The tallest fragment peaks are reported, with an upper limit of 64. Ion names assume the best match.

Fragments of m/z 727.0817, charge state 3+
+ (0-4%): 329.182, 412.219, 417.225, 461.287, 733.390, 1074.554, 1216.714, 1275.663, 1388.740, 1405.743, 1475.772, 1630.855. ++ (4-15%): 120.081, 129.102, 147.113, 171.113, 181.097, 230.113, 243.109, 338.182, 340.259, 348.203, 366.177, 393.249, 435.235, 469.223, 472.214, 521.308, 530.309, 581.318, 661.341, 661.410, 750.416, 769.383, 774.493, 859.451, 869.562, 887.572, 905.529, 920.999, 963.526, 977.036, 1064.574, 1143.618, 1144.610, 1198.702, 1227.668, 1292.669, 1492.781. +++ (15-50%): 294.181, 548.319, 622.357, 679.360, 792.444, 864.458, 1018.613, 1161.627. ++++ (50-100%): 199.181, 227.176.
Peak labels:
147.11 y1 +K
294.18 y2 +F
393.25 y3 +V
521.31 y4 +Q
622.36 y5 +T
750.42 y6 +Q
864.46 y7 +N
963.53 y8 +V
1064.57 y9 +T
1161.63 y10 +P
581.32 y10 2+
1292.67 y11 +M
1405.74 y12 +L
1492.78 y13 +S
977.04 y17 2+
227.18 b2 +LI
340.26 b3 +I
774.49 b7
887.57 b8 +L
1018.61 b9 +M
1216.71 b11 +PT
129.10 y1-H2O
733.39 y6-NH3
1143.62 y10-H2O
1144.61 y10-NH3
869.56 b8-H2O
1198.70 b11-H2O
199.18 a2
230.11 int(QT)
243.11 int(NQ)
329.18 int(TQV)
338.18 int(LHS)
348.20 int(PLH)
412.22 int(PTVN)
435.24 int(PLHS)
461.29 int(IPLH)
469.22 int(HSLM)
472.21 int(NQTQ)
548.32 int(PLHSL)
679.36 int(PLHSLM)
120.08 Imm-F
Possible peptides:
* LIIPLHSLMPTVNQTQVFK (0.99)
Mods: none
Cleavages seen: 15 of 18
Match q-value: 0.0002
Termini: one end was not made by the enzyme
Order not shown by the fragments: P4-H6

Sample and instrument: Taxonomy: Homo sapiens. Recorded for this sample: strain: MDA-MB-231; material: cell lysate; extract: RNA pull-down with biotinylated antisense probe, on-bead tryptic digest. Enzyme used for proteolysis: trypsin. These are HCD spectra acquired on Orbitrap Exploris 480.